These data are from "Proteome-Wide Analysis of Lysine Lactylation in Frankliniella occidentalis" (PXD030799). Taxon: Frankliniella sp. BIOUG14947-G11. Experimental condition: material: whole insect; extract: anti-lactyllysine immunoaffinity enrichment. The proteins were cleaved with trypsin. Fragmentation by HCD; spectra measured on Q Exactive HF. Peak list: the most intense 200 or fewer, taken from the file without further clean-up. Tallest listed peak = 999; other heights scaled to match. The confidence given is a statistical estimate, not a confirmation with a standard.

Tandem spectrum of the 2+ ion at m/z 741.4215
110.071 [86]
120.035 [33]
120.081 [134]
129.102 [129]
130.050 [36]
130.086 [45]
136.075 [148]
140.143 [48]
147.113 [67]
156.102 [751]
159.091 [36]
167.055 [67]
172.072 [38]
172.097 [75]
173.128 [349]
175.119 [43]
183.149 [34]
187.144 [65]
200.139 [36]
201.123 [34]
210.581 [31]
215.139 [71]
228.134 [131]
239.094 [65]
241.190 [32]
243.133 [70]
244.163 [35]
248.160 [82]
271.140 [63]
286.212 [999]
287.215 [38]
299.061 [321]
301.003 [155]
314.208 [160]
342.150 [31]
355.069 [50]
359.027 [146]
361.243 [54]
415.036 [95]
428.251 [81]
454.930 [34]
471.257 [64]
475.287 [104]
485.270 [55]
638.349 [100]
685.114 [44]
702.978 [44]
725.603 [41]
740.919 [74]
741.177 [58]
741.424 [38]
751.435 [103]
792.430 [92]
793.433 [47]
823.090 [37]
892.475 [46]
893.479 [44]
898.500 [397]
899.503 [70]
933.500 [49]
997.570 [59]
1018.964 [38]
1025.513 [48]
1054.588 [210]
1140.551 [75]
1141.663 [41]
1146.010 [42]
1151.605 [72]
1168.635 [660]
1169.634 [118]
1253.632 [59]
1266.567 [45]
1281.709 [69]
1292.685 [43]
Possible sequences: {"K(+72.02)INGVFLYNITK": "90%"}
Mods: lactylation on K1
Calculated mass: 1480.8290 Da
Mass error: -0.3 ppm
Intensity explained: 59%
Backbone bonds with an ion: 11 of 11
Neutral mass: 1480.828 Da
Explained peaks:
y1	147.113
y2	248.160
y3	361.243
y4	475.287
y5	638.349
y6	751.435
y7	898.500
y8	997.570
y9	1054.588
y10	1168.635
y11	1281.709
b2	314.208
b3	428.251
b4	485.270
y1-18	129.102
y1-17	130.086
y10-17	1151.605
a1	173.128
a2	286.212
precursor(2+)	741.424
internal NG	172.072
internal IT-28	187.144
internal IN-28	200.139
internal IT	215.139
internal IN	228.134
internal NGV	271.140
Imm-F	120.081
Imm-Y	136.075
a2 13C	287.215
y7 13C	899.503
y10 13C	1169.634